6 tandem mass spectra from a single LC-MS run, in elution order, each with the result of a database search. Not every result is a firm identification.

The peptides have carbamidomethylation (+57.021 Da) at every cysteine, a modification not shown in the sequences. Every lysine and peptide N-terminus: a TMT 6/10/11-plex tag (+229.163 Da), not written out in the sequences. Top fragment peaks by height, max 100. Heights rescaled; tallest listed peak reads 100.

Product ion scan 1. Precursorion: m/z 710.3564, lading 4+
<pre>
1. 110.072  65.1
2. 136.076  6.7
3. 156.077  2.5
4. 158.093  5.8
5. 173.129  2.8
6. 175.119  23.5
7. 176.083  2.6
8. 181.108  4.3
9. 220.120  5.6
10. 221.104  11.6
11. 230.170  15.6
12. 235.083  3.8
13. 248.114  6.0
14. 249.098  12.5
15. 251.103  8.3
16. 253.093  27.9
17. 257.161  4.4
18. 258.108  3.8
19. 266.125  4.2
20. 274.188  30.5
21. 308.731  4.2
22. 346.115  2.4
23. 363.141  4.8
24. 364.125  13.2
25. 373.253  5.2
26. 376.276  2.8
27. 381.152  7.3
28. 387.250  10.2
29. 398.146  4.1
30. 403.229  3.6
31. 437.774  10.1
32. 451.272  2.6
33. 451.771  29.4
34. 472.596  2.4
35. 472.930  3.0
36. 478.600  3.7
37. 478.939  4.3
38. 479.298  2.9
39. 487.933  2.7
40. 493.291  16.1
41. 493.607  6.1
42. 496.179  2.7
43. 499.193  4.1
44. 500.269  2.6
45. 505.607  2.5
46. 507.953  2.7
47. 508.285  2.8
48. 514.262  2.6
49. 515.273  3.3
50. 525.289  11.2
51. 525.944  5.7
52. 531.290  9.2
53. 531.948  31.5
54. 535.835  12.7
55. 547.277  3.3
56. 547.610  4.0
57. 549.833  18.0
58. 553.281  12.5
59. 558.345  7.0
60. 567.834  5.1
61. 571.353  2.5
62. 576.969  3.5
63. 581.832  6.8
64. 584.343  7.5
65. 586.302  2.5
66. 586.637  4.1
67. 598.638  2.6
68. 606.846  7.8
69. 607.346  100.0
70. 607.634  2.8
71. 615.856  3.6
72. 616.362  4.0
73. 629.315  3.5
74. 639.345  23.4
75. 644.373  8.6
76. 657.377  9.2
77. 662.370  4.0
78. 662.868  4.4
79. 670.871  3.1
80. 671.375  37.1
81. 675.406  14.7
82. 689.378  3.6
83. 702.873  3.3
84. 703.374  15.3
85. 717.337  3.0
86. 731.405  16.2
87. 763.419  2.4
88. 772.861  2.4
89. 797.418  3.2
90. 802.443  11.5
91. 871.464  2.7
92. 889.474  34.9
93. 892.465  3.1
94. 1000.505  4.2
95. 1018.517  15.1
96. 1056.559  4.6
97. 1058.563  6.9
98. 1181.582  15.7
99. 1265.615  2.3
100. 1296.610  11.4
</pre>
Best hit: GKEEM[+15.9949]LN[+0.9840]QHDYESASLQEVR, probability 0.95
PTMs: oxidation on M5 and deamidation on N7
Calculated mass: 2837.3907 Da
Explained intensity: 47%
Cleavages seen: 17 of 19
Source protein: Alpha-actinin-3 (Actn3, O88990)
Protein positions: 425-444
Precursor neutral mass: 2837.396 Da
Fragment annotation:
imm(H) 110.07
y8 889.47
y2 274.19
b4++ 451.77
int. HD 253.09
y1 175.12
b7++ 639.35
y6 731.41
y10 1181.58
intact tag 230.17
b8++ 703.37
y9 1018.52
b10+++ 553.28
y7 802.44
y11 1296.61
b5++ 525.29
b3++ 387.25
y4 531.29
y5 644.37
int. N[+0.9840]QH 381.15
b6++ 581.83
imm(Y) 136.08
y1-NH3 158.09
y2-NH3 257.16
y9-H2O 1000.51
int. QH 266.13
int. QE 258.11
y3 403.23
y12++ 717.34
b11+++ 607.63
int. N[+0.9840]QHD 496.18
y8-H2O 871.46
y4-NH3 514.26

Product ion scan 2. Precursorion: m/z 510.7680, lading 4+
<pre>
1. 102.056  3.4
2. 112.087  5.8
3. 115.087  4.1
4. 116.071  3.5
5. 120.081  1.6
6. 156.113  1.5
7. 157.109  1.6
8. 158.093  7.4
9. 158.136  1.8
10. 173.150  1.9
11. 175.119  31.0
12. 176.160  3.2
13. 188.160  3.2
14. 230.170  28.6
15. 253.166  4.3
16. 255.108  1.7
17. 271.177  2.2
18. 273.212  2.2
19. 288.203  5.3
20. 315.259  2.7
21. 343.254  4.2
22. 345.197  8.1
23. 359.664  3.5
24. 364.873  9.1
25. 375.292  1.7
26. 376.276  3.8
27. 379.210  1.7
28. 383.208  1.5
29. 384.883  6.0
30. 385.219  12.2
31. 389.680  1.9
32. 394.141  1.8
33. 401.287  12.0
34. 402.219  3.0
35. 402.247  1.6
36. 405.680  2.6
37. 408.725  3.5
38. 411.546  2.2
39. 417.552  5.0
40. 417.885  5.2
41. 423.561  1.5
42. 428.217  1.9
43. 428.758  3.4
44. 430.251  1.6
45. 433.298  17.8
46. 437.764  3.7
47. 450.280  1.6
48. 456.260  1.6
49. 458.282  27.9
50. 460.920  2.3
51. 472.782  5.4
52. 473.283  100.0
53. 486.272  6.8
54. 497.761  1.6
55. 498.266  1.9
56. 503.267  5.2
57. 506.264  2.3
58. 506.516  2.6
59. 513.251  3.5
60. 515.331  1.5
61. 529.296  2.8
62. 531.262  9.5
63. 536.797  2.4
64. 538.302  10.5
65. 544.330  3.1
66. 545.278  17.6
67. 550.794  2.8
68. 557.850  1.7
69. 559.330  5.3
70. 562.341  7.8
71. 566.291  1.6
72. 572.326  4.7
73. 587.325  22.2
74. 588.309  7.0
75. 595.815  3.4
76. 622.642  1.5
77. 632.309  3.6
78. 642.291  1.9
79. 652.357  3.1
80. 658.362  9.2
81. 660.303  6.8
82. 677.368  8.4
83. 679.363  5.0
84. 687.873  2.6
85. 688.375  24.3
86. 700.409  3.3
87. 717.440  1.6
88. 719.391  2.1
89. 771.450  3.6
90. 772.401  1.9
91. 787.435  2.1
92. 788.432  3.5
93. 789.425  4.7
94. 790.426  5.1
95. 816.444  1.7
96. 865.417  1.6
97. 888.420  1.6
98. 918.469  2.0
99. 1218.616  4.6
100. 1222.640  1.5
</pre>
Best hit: DGEEIDKNQINIR + a calcium ion in place of two protons (+37.947 Da) (site open), probability 0.90
Source protein: Myosin-binding protein C, slow-type (Mybpc1, A0A571BEN1)
Protein positions: 845-857
Precursor neutral mass: 2039.043 Da
Fragment annotation:
y1 175.12
intact tag 230.17
y3-NH3 385.22
b3 531.26
b1 345.20
y1-NH3 158.09
b4 660.30
imm(R-NH3) 112.09
y2 288.20
a3 503.27
a4 632.31
b3-H2O 513.25
imm(E) 102.06
b2 402.22
prec-H2O++++ isotope 506.52
prec-H2O++++ 506.26
y9+++ 460.92
y2-NH3 271.18
b4-H2O 642.29
y7++ 557.85
y1-H2O 157.11
y3 402.25
y4 515.33

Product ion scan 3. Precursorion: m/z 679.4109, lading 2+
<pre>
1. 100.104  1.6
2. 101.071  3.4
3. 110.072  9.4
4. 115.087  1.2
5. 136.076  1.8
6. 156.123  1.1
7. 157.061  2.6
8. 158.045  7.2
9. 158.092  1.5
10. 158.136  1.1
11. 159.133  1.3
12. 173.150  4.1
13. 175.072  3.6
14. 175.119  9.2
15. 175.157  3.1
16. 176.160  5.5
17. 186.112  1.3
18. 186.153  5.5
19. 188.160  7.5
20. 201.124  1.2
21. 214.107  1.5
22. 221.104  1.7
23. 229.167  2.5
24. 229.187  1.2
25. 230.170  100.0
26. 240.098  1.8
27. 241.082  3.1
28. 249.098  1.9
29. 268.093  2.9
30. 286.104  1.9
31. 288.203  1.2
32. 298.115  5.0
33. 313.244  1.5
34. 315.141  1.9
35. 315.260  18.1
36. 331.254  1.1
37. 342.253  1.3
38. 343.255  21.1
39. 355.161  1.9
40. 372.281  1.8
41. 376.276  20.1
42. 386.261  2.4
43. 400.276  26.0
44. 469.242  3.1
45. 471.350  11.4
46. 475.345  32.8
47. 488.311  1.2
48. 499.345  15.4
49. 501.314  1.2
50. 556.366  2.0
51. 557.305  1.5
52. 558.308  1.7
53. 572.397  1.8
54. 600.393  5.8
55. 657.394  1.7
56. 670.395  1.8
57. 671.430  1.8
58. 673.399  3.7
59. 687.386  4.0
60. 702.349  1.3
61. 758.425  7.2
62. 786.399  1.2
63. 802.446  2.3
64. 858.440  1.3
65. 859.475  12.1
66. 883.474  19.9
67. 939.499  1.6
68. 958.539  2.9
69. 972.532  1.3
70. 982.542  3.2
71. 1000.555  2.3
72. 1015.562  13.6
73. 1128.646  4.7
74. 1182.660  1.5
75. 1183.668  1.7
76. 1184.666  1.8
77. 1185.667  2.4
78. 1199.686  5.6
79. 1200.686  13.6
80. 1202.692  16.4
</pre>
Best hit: LGVTAD[-18.0106]DVK, probability 0.45 / LGVTADD[-18.0106]VK, probability 0.45
Positional isomers that this scan does not fully resolve.
Source protein: Malate dehydrogenase, cytoplasmic (Mdh1, P14152)
Protein positions: 171-179
Precursor neutral mass: 1356.807 Da
Fragment annotation for the first candidate:
intact tag 230.17
y2 475.35
b2 400.28
b1 343.26
y1 376.28
b7 883.47
a1 315.26
b3 499.35
y8 1015.56
y6 859.48
a3 471.35
y5 758.43
b4 600.39
y4 687.39
b8 982.54
y7 958.54
a4 572.40
b5 671.43
a2 372.28
int. VT 201.12

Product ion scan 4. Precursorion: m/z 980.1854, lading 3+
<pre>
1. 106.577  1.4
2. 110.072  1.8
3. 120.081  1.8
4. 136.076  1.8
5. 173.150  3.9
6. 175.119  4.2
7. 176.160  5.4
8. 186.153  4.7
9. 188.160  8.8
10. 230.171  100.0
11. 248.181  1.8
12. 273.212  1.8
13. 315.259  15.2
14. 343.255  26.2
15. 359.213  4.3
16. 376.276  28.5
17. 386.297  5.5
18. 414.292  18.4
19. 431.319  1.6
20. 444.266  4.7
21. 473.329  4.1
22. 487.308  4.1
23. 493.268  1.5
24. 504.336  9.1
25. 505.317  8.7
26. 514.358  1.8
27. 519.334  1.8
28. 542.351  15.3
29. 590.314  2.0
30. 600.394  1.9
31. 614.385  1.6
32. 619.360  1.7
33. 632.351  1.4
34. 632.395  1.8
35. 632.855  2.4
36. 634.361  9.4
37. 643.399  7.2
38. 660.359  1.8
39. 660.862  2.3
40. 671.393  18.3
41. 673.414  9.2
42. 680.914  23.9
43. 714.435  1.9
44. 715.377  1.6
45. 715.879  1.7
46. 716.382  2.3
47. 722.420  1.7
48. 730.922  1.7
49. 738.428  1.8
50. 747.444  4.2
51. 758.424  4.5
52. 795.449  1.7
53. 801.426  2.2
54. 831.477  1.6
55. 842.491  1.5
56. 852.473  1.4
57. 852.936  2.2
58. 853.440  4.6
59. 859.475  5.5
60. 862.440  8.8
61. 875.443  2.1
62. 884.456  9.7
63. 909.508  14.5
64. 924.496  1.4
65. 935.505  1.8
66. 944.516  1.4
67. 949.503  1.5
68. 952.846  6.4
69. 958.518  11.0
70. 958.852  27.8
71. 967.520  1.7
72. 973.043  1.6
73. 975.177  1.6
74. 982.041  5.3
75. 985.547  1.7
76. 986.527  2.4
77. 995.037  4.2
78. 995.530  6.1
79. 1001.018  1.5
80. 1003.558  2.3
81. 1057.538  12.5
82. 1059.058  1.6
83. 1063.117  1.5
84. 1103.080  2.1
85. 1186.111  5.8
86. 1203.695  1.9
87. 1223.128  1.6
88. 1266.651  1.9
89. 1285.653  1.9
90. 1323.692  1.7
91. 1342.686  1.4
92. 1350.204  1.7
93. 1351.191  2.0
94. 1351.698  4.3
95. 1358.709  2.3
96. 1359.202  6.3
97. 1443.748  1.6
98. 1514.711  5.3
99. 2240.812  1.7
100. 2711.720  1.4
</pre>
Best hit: none found
Precursor neutral mass: 2937.534 Da

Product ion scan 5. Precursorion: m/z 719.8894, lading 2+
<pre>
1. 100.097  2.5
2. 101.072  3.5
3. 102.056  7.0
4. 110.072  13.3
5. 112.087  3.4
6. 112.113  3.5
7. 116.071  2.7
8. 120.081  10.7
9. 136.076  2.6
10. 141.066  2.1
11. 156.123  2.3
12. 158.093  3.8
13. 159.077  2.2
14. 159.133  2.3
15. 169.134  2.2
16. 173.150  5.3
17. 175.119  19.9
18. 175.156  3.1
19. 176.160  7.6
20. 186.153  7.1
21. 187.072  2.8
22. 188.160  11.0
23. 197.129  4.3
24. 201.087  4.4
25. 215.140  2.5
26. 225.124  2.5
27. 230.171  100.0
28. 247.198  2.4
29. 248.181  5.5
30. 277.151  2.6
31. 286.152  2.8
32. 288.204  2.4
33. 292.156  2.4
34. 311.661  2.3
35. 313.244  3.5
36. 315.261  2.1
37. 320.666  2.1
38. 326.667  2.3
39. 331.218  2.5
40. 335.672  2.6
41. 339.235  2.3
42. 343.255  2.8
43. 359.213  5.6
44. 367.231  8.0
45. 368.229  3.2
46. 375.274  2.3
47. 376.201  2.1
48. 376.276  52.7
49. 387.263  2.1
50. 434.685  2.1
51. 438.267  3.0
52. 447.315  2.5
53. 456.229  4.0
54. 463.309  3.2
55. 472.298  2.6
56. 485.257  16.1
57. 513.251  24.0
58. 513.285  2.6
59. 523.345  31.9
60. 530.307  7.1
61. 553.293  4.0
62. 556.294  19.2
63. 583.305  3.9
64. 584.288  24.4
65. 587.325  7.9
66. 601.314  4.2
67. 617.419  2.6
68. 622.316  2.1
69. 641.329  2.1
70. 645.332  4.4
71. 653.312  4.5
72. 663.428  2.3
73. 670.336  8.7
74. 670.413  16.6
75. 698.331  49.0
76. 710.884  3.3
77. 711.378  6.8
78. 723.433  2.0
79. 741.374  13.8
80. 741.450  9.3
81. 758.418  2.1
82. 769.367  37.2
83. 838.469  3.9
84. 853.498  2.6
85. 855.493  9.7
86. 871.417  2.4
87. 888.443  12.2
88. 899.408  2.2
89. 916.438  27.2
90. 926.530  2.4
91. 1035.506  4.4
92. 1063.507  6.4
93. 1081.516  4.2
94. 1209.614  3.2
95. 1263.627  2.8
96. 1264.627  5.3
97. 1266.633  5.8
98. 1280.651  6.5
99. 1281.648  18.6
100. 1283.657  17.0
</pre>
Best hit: D[-18.0106]EGANAFFK, probability 0.80 / DE[-18.0106]GANAFFK, probability 0.10
Positional isomers that this scan does not fully resolve.
Source protein: ADP/ATP translocase 1 (Slc25a4, P48962)
Protein positions: 264-272
Precursor neutral mass: 1437.764 Da
Fragment annotation for the first candidate:
intact tag 230.17
y1 376.28
b5 698.33
b6 769.37
y2 523.35
b7 916.44
b4 584.29
b3 513.25
a4 556.29
y3 670.41
a3 485.26
a6 741.37
a7 888.44
imm(F) 120.08
y5 855.49
y4 741.45
a5 670.34
imm(E) 102.06
prec-NH3++ 711.38
b8 1063.51
a8 1035.51
b2 456.23
y5-NH3 838.47
prec-H2O++ 710.88
int. EG 187.07
y6 926.53
int. EG-CO 159.08
b7-NH3 899.41

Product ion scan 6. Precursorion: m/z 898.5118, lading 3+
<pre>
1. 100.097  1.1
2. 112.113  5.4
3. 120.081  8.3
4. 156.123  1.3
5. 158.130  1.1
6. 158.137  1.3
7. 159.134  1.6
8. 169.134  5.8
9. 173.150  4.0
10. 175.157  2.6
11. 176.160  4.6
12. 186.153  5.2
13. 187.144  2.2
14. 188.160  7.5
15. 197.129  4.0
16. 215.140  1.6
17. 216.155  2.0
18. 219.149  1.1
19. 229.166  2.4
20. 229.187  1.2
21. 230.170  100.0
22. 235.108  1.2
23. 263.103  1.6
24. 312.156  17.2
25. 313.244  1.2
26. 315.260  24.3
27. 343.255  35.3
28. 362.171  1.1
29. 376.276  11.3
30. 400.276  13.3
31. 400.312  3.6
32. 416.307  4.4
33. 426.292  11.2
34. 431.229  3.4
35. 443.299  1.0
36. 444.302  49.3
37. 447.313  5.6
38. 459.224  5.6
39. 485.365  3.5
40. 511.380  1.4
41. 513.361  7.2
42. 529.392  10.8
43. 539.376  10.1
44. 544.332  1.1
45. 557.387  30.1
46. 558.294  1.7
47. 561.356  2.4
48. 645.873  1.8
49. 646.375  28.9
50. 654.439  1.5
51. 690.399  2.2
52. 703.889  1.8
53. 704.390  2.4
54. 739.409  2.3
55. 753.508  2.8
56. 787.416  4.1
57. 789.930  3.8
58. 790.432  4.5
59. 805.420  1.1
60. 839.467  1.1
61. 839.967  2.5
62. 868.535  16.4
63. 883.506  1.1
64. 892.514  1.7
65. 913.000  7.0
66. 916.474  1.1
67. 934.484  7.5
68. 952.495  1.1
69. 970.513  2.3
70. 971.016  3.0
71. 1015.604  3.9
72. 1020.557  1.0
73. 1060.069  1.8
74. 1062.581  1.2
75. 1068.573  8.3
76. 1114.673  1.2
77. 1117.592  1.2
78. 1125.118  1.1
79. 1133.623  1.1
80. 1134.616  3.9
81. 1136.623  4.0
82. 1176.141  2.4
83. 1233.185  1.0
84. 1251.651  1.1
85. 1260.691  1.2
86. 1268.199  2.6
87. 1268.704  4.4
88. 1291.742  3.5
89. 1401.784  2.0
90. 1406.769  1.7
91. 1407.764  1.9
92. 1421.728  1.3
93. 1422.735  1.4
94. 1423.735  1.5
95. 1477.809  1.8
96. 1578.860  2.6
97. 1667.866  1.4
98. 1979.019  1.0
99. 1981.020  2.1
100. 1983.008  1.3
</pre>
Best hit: unknown
Precursor neutral mass: 2692.514 Da

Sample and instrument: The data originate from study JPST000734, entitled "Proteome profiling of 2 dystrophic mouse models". Material from Mus musculus was analysed. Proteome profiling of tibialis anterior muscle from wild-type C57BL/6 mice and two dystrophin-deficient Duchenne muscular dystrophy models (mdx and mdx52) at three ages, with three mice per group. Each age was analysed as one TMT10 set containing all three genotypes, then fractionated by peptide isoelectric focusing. Sample details: strain: C57BL/6 background; material: tibialis anterior muscle; health: mixed: healthy and Duchenne muscular dystrophy models; time: 16 weeks of age; multiplexed genotypes: wild type, mdx, mdx52 (3 mice each); fraction: IEF fraction 33. Peptides were generated by digestion with trypsin. Fragmentation was carried out by HCD, with Q Exactive as the instrument.